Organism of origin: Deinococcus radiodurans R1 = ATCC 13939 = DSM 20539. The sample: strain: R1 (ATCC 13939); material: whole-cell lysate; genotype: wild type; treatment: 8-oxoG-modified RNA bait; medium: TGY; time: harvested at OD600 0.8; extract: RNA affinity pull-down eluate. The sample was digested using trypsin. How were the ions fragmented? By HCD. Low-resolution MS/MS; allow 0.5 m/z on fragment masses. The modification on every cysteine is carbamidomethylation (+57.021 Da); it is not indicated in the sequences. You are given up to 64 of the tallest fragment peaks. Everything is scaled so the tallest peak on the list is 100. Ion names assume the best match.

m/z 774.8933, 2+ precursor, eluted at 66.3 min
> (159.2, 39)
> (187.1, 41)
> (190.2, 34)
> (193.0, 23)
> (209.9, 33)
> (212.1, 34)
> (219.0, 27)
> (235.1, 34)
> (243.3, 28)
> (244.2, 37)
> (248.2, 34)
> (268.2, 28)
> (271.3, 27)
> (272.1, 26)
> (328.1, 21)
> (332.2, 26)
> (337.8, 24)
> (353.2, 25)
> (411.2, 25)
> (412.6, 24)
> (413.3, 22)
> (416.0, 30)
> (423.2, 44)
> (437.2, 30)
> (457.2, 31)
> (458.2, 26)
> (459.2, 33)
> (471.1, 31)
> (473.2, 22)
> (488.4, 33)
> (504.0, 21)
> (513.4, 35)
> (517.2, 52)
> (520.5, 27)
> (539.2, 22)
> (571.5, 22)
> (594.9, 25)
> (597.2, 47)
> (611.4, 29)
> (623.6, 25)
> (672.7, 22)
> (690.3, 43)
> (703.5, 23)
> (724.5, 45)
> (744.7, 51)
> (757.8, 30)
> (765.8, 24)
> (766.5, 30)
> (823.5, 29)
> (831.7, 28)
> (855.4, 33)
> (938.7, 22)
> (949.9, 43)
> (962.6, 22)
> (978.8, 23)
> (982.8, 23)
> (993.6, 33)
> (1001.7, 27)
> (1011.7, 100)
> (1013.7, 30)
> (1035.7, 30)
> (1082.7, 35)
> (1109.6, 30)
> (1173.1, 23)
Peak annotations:
y2+ +TK	248.2
y5+ +GHE	571.5
y7+ +HF	855.4
y9+ +GV	1011.7
y10+ +A	1082.7
b8+	831.7
b9+ +F	978.8
b10+ +G	1035.7
b5-H2O+	520.5
Best match: [Gln->pyro-Glu]-QLLEAGVHFGHETK 0.98
PTMs: cyclisation to pyroglutamate on the N-terminus
Molecular formula: C70H105N19O21
Calculated mass: 1547.7732 Da
Error: -0.8 ppm
Share of listed intensity explained: 17%
Cleavages seen: 7 of 13
From protein: Small ribosomal subunit protein uS2 (rpsB, Q9RU79)
Position in protein: 8-21
Protein's organism: Deinococcus radiodurans
Residues the ladder does not order: Q1-E4, G6-V7, H11-E12, T13-K14